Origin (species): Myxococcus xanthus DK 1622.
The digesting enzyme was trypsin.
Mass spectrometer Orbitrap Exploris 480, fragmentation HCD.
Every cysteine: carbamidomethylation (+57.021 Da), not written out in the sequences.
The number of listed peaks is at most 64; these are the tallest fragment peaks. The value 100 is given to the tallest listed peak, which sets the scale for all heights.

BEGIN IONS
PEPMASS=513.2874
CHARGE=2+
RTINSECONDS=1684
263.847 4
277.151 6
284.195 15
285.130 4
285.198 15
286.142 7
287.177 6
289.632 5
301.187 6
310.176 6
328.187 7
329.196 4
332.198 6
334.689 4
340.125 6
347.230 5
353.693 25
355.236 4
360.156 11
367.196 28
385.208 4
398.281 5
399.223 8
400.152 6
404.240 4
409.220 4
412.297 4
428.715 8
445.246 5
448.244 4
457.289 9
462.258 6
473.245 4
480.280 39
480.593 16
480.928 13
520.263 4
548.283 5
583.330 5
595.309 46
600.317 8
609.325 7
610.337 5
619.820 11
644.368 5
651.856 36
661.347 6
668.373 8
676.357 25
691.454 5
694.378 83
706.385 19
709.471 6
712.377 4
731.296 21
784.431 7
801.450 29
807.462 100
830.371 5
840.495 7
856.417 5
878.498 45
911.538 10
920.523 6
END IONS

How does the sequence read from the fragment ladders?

Neutral mass 1024.560 Da (precursor m/z 513.2874, 2+).

The y series is read from the C-terminus and starts from water plus a proton (19.018):
y2 310.176: +291.158 = a gap, perhaps K + Y
y3 367.196: +57.020 = G
y4 480.280: +113.084 = L/I
y5 595.309: +115.029 = D
y6 694.378: +99.069 = V
y7 807.462: +113.084 = L/I
y8 878.498: +71.036 = A
The gap from the last y ion to the whole peptide (MH+) is 147.07, which corresponds to F

The steps fix FALVDLG[291.158], where a mass stands for residues that they leave open. Mass does not tell L from I, so L stands for either.

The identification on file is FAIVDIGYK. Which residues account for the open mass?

YK accounts for the 291.158 gap (calc. 291.158).
Its calculated mass is 1024.559 Da, and the precursor gives 1024.560.

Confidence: 99%
Ion assignments:
284.195: int. AIV
286.142: int. DIG
310.176: y2
328.187: int. IVD
332.198: b3
367.196: y3
385.208: int. VDIG
399.223: int. AIVD
480.280: y4
595.309: y5
694.378: y6
807.462: y7
878.498: y8